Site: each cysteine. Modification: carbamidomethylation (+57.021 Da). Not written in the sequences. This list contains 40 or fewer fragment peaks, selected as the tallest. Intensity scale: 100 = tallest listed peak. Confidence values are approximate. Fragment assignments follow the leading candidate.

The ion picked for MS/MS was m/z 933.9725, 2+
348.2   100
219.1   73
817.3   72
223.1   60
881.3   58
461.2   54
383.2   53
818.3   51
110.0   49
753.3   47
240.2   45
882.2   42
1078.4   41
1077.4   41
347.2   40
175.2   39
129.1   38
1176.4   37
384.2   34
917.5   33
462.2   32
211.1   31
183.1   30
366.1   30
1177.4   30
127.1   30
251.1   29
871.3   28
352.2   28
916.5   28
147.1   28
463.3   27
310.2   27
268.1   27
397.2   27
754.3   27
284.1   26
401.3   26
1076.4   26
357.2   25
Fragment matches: 175.2 (y1), 347.2 (y3), 1076.4 (y9), 268.1 (b2), 383.2 (b3), 251.1 (b2-NH3), 366.1 (b3-NH3), 127.1 (a1), 240.2 (a2), 110.0 (imm(H))
Leading candidate: [Delta:H(2)C(2)]-QLDPLVVGQEHYDTAR
Certainty: 35%
Runners-up: something unlisted, 65%
Observed mass: 1865.930 Da

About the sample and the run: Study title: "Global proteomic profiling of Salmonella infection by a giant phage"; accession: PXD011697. Species sampled: Salmonella phage SPN3US. Conditions of this sample: material: cells; medium: M9CA medium with glucose. Digestion was done with trypsin. The mass spectrometer was Orbitrap Fusion Lumos. Fragment m/z values are accurate only to about 0.5.